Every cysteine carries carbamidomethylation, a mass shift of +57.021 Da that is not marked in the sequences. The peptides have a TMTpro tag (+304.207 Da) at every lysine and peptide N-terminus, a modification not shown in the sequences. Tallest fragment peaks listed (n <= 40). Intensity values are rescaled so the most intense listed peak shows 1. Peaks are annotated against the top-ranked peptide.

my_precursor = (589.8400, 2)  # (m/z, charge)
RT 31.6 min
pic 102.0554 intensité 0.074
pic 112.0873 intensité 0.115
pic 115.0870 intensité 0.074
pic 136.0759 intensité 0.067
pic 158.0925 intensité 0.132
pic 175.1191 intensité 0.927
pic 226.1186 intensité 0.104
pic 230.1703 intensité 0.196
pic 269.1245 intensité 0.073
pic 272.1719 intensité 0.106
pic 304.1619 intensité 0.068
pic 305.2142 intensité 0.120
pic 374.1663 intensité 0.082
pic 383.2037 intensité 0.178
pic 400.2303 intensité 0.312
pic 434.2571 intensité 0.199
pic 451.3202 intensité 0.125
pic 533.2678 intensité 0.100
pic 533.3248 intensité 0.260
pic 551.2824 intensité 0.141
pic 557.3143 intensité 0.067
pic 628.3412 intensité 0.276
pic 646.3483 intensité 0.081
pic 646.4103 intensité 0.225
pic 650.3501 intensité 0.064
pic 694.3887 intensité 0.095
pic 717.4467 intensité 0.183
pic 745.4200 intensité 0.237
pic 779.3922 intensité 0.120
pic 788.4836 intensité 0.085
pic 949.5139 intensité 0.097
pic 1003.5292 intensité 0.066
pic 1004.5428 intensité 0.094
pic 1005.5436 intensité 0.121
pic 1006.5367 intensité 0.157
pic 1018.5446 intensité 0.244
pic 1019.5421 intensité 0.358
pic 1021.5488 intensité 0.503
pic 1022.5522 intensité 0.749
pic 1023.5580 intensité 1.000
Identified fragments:
* 175.1191 = y1 +R
* 304.1619 = y2 +E
* 533.2678 = y5 +AAS
* 646.3483 = y6 +I
* 745.4200 = y7 +V
* 434.2571 = b1 +E
* 533.3248 = b2 +V
* 646.4103 = b3 +I
* 717.4467 = b4 +A
* 788.4836 = b5 +A
* 158.0925 = y1-NH3
* 374.1663 = y3-NH3
* 628.3412 = y6-H2O
* 102.0554 = imm E
* 112.0873 = imm R-NH3
* 305.2142 = whole tag
Putative peptide: EVIAASER
How sure: confident, 99%
Calculated mass: 1177.6627 Da; Share of listed intensity explained: 38%; Bonds covered: 7 of 7; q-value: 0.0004

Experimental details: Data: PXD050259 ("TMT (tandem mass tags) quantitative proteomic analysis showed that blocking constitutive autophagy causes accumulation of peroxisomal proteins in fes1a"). organism=Arabidopsis thaliana. Recorded for this sample: material: seedlings; medium: MS solid medium. Proteins were proteolysed with trypsin. Fragment spectra were generated by HCD and measured on Q Exactive HF.